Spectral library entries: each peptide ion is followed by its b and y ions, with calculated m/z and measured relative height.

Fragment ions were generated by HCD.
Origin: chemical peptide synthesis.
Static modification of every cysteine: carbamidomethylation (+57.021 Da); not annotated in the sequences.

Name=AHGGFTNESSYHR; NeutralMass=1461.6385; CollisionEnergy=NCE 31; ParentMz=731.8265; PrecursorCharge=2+
| mass/charge | RA | annotation |
| :--- | :--- | :--- |
| 175.119 | 14 | y1 |
| 209.103 | 85 | b2 |
| 266.125 | 14 | b3 |
| 312.178 | 5 | y2 |
| 323.146 | 6 | b4 |
| 470.215 | 5 | b5 |
| 475.241 | 3 | y3 |
| 562.273 | 4 | y4 |
| 571.262 | 2 | b6 |
| 627.779 | 3 | y11²⁺ |
| 649.305 | 12 | y5 |
| 685.305 | 1 | b7 |
| 696.308 | 40 | y12²⁺ |
| 778.348 | 7 | y6 |
| 814.348 | 2 | b8 |
| 892.391 | 12 | y7 |
| 993.438 | 17 | y8 |
| 1140.507 | 7 | y9 |
| 1197.528 | 21 | y10 |
| 1254.550 | 100 | y11 |
| 1288.534 | 2 | b12 |

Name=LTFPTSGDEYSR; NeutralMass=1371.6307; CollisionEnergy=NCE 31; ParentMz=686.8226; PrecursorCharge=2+
| mass/charge | RA | annotation |
| :--- | :--- | :--- |
| 175.119 | 2 | y1 |
| 215.139 | 10 | b2 |
| 262.151 | 2 | y2 |
| 425.214 | 4 | y3 |
| 506.223 | 69 | y9²⁺ |
| 554.257 | 8 | y4 |
| 579.757 | 32 | y10²⁺ |
| 669.284 | 3 | y5 |
| 726.305 | 13 | y6 |
| 813.337 | 31 | y7 |
| 914.385 | 32 | y8 |
| 1011.438 | 100 | y9 |
| 1158.506 | 13 | y10 |
| 1259.554 | 2 | y11 |

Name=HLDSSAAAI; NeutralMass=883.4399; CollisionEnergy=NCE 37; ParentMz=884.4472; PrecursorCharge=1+
| mass/charge | RA | annotation |
| :--- | :--- | :--- |
| 251.150 | 100 | b2 |
| 366.177 | 30 | b3 |
| 453.209 | 9 | b4 |
| 540.241 | 5 | b5 |
| 611.278 | 14 | b6 |
| 682.315 | 15 | b7 |

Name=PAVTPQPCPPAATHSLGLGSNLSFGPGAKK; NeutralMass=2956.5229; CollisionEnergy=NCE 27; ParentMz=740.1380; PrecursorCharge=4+
| mass/charge | RA | annotation |
| :--- | :--- | :--- |
| 147.113 | 3 | y1 |
| 169.097 | 30 | b2 |
| 268.166 | 30 | b3 |
| 275.208 | 3 | y2 |
| 352.708 | 4 | y7²⁺ |
| 369.213 | 56 | b4 |
| 396.224 | 4 | y8²⁺ |
| 452.766 | 3 | y9²⁺ |
| 466.266 | 6 | b5 |
| 500.319 | 7 | y5 |
| 509.788 | 2 | y10²⁺ |
| 553.304 | 2 | y11²⁺ |
| 557.306 | 1 | y17³⁺ |
| 557.341 | 15 | y6 |
| 581.814 | 2 | y12²⁺ |
| 590.988 | 1 | y18³⁺ |
| 594.325 | 66 | b6 |
| 666.867 | 3 | y14²⁺ |
| 670.697 | 3 | y21³⁺ |
| 691.377 | 2 | b7 |
| 703.048 | 47 | y22³⁺ |
| 704.409 | 17 | y7 |
| 713.351 | 1 | b14²⁺ |
| 756.392 | 2 | y23³⁺ |
| 766.925 | 5 | y16²⁺ |
| 788.742 | 31 | y24³⁺ |
| 791.441 | 27 | y8 |
| 813.409 | 1 | b16²⁺ |
| 831.429 | 2 | y25³⁺ |
| 835.455 | 4 | y17²⁺ |
| 841.920 | 2 | b17²⁺ |
| 851.408 | 17 | b8 |
| 863.780 | 24 | y26³⁺ |
| 885.979 | 3 | y18²⁺ |
| 897.462 | 12 | y27³⁺ |
| 898.462 | 8 | b18²⁺ |
| 904.525 | 4 | y9 |
| 921.497 | 4 | y19²⁺ |
| 926.972 | 1 | b19²⁺ |
| 957.016 | 3 | y20²⁺ |
| 970.488 | 2 | b20²⁺ |
| 1005.542 | 22 | y21²⁺ |
| 1027.510 | 9 | b21²⁺ |
| 1054.068 | 100 | y22²⁺ |
| 1084.052 | 2 | b22²⁺ |
| 1105.600 | 2 | y11 |
| 1134.084 | 3 | y23²⁺ |
| 1162.621 | 5 | y12 |
| 1182.610 | 36 | y24²⁺ |
| 1332.727 | 3 | y14 |
| 1445.811 | 1 | y15 |
| 1532.843 | 1 | y16 |

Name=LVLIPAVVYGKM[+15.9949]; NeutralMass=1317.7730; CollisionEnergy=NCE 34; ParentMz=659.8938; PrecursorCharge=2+
| mass/charge | RA | annotation |
| :--- | :--- | :--- |
| 166.053 | 3 | y1 |
| 213.160 | 100 | b2 |
| 294.148 | 5 | y2 |
| 326.244 | 74 | b3 |
| 351.170 | 13 | y3 |
| 439.328 | 3 | b4 |
| 440.733 | 10 | y8²⁺ |
| 514.233 | 15 | y4 |
| 613.301 | 7 | y5 |
| 712.370 | 3 | y6 |
| 783.407 | 2 | y7 |
| 880.460 | 26 | y8 |
| 993.544 | 2 | y9 |
| 1106.628 | 3 | y10 |

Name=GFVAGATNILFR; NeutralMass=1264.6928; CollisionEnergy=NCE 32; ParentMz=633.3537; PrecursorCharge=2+
| mass/charge | RA | annotation |
| :--- | :--- | :--- |
| 175.119 | 10 | y1 |
| 205.097 | 73 | b2 |
| 304.166 | 50 | b3 |
| 322.187 | 12 | y2 |
| 375.203 | 4 | b4 |
| 432.224 | 2 | b5 |
| 435.271 | 13 | y3 |
| 503.261 | 1 | b6 |
| 548.355 | 6 | y4 |
| 662.398 | 12 | y5 |
| 763.446 | 28 | y6 |
| 834.483 | 17 | y7 |
| 891.505 | 100 | y8 |
| 944.520 | 4 | b10 |
| 962.542 | 95 | y9 |
| 1061.610 | 10 | y10 |

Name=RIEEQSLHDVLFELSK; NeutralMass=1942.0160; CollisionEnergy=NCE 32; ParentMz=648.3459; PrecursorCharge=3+
| mass/charge | RA | annotation |
| :--- | :--- | :--- |
| 147.113 | 20 | y1 |
| 234.145 | 39 | y2 |
| 328.672 | 3 | b5²⁺ |
| 347.229 | 16 | y3 |
| 372.188 | 3 | b6²⁺ |
| 399.235 | 4 | b3 |
| 476.271 | 7 | y4 |
| 497.259 | 17 | b8²⁺ |
| 528.278 | 9 | b4 |
| 544.293 | 28 | y9²⁺ |
| 554.773 | 100 | b9²⁺ |
| 604.307 | 78 | b10²⁺ |
| 623.340 | 10 | y5 |
| 656.336 | 10 | b5 |
| 660.849 | 55 | b11²⁺ |
| 734.383 | 17 | b12²⁺ |
| 736.424 | 14 | y6 |
| 743.368 | 25 | b6 |
| 798.904 | 38 | b13²⁺ |
| 835.492 | 13 | y7 |
| 855.446 | 7 | b14²⁺ |
| 856.452 | 49 | b7 |
| 898.963 | 3 | b15²⁺ |
| 950.519 | 23 | y8 |
| 993.511 | 3 | b8 |
| 1087.578 | 10 | y9 |
| 1108.538 | 3 | b9 |

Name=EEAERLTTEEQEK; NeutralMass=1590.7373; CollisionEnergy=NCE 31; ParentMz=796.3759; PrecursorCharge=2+
| mass/charge | RA | annotation |
| :--- | :--- | :--- |
| 147.113 | 72 | y1 |
| 259.092 | 22 | b2 |
| 276.155 | 69 | y2 |
| 330.130 | 6 | b3 |
| 404.214 | 31 | y3 |
| 530.251 | 7 | b9²⁺ |
| 533.257 | 54 | y4 |
| 567.293 | 15 | y9²⁺ |
| 594.773 | 7 | b10²⁺ |
| 615.273 | 20 | b5 |
| 658.802 | 15 | b11²⁺ |
| 662.299 | 17 | y5 |
| 667.333 | 56 | y11²⁺ |
| 723.323 | 15 | b12²⁺ |
| 728.357 | 15 | b6 |
| 731.855 | 31 | y12²⁺ |
| 763.347 | 26 | y6 |
| 829.405 | 26 | b7 |
| 864.395 | 20 | y7 |
| 930.453 | 35 | b8 |
| 977.479 | 15 | y8 |
| 1059.495 | 72 | b9 |
| 1133.580 | 7 | y9 |
| 1188.538 | 100 | b10 |
| 1262.622 | 6 | y10 |
| 1316.596 | 69 | b11 |
| 1333.659 | 6 | y11 |
| 1445.639 | 65 | b12 |

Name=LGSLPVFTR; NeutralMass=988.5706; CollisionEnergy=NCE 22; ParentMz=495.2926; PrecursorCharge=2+
| mass/charge | RA | annotation |
| :--- | :--- | :--- |
| 171.113 | 8 | b2 |
| 258.145 | 17 | b3 |
| 276.167 | 1 | y2 |
| 310.182 | 15 | y5²⁺ |
| 366.724 | 4 | y6²⁺ |
| 371.229 | 13 | b4 |
| 410.240 | 1 | y7²⁺ |
| 423.235 | 3 | y3 |
| 522.303 | 3 | y4 |
| 619.356 | 100 | y5 |
| 732.440 | 4 | y6 |
| 819.472 | 11 | y7 |
| 876.494 | 13 | y8 |

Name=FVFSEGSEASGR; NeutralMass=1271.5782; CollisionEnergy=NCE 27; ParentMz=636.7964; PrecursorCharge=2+
| mass/charge | RA | annotation |
| :--- | :--- | :--- |
| 175.119 | 2 | y1 |
| 232.140 | 1 | y2 |
| 247.144 | 43 | b2 |
| 319.172 | 5 | y3 |
| 390.210 | 8 | y4 |
| 394.213 | 6 | b3 |
| 396.678 | 1 | y8²⁺ |
| 440.194 | 2 | y9²⁺ |
| 481.245 | 2 | b4 |
| 513.728 | 14 | y10²⁺ |
| 519.252 | 5 | y5 |
| 606.284 | 10 | y6 |
| 663.306 | 48 | y7 |
| 792.348 | 28 | y8 |
| 879.380 | 60 | y9 |
| 1026.449 | 100 | y10 |
| 1125.517 | 3 | y11 |

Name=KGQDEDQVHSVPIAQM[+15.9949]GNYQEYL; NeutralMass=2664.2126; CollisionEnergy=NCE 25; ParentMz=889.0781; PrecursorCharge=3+
| mass/charge | RA | annotation |
| :--- | :--- | :--- |
| 132.102 | 17 | y1 |
| 295.165 | 93 | y2 |
| 424.208 | 10 | y3 |
| 519.236 | 14 | b9²⁺ |
| 552.266 | 15 | y4 |
| 562.752 | 30 | b10²⁺ |
| 612.286 | 72 | b11²⁺ |
| 660.813 | 11 | b12²⁺ |
| 717.355 | 89 | b13²⁺ |
| 752.873 | 49 | b14²⁺ |
| 816.902 | 50 | b15²⁺ |
| 890.420 | 38 | b16²⁺ |
| 900.406 | 15 | b8 |
| 918.931 | 15 | b17²⁺ |
| 975.952 | 58 | b18²⁺ |
| 1037.465 | 7 | b9 |
| 1057.484 | 50 | b19²⁺ |
| 1121.513 | 45 | b20²⁺ |
| 1186.035 | 100 | b21²⁺ |
| 1223.565 | 27 | b11 |
| 1267.566 | 8 | b22²⁺ |
| 1442.662 | 6 | y12 |